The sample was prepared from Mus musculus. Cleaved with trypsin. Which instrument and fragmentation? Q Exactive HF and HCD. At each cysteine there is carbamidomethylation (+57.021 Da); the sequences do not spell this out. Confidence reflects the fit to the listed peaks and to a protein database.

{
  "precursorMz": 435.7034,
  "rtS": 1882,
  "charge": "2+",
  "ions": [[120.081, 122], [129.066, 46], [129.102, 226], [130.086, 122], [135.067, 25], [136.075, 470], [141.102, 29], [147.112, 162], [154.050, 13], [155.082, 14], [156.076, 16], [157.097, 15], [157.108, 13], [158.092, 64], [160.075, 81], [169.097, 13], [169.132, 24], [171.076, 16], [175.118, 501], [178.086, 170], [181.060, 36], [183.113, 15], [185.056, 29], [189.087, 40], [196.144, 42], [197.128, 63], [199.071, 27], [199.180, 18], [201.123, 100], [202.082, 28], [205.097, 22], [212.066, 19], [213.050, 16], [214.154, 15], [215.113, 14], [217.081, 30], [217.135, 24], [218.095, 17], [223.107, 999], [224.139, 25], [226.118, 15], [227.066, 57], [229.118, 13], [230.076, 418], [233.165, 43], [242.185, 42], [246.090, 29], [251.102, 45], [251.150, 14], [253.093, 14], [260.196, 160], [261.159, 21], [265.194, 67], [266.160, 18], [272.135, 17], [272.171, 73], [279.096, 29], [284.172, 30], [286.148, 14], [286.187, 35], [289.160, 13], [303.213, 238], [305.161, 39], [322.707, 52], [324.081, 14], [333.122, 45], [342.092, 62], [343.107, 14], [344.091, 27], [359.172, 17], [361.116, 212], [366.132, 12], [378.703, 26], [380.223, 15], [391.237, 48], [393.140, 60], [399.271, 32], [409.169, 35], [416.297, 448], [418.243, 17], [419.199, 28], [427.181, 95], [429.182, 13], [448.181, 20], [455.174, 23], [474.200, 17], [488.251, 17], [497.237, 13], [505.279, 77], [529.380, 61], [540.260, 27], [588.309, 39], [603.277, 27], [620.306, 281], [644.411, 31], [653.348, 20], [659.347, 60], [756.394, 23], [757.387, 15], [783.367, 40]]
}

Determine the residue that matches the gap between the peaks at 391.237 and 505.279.
Delta = 114.042; match: asparagine (N) (residue mass 114.043).

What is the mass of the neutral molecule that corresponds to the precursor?
Result 869.392 Da; calc: (m/z − 1.00728) × 2.

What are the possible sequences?
SYDNMLK - 0.99

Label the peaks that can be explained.
147.112 = y1 | 260.196 = y2 | 391.237 = y3 | 505.279 = y4 | 620.306 = y5 | 783.367 = y6 | 251.102 = b2 | 366.132 = b3 | 129.102 = y1-H2O | 130.086 = y1-NH3 | 242.185 = y2-H2O | 488.251 = y4-NH3 | 603.277 = y5-NH3 | 223.107 = a2 | 359.172 = internal NML | 361.116 = internal DNM | 393.140 = internal YDN | 474.200 = internal DNML | 136.075 = imm. Y

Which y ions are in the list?
y1, y2, y3, y4, y5 and y6.

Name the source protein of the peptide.
Synaptonemal complex central element protein 3 (Syce3, B5KM66), residues 10 to 16.